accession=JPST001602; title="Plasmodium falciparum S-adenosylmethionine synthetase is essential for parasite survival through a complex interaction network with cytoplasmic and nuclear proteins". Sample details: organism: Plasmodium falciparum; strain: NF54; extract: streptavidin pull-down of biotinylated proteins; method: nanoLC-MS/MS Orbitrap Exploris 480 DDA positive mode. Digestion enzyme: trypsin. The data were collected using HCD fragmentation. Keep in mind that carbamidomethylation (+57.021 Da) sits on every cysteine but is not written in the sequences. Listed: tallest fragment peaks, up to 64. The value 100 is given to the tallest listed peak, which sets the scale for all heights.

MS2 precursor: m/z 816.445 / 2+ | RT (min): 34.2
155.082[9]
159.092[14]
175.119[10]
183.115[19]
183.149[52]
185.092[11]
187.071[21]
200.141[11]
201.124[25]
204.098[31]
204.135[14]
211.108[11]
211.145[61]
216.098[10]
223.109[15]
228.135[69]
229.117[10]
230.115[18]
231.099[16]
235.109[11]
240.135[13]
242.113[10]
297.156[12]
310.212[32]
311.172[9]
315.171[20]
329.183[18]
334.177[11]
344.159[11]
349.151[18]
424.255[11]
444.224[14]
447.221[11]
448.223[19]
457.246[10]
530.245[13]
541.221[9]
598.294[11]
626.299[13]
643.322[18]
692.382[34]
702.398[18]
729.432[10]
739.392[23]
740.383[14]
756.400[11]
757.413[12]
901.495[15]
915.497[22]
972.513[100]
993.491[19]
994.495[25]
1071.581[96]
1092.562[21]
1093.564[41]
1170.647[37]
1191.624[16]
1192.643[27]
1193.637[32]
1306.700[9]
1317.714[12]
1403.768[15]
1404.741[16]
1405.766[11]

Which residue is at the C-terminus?
The residue is arginine (R).

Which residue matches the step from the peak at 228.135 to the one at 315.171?
They sit 87.036 apart, and that matches serine (S) (residue mass 87.032).

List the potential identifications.
INSFVVGGEELVNVR - 0.99

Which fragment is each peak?
| m/z | ion |
|---|---|
| 175.119 | y1 |
| 729.432 | y6 |
| 915.497 | y8 |
| 972.513 | y9 |
| 1071.581 | y10 |
| 1170.647 | y11 |
| 1317.714 | y12 |
| 1404.741 | y13 |
| 228.135 | b2 |
| 315.171 | b3 |
| 211.108 | b2-NH3 |
| 297.156 | b3-H2O |
| 444.224 | b4-H2O |
| 756.400 | b8-H2O |
| 200.141 | a2 |
| 334.177 | internal SFV |
| 349.151 | internal NSF |
| 448.223 | internal NSFV |

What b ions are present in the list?
b2 and b3.

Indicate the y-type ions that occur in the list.
y1, y6, y8, y9, y10, y11, y12 and y13.

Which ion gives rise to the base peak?
Assignment for m/z 972.513: y9, i.e. the last 9 residues (GGEELVNVR), charge 1+.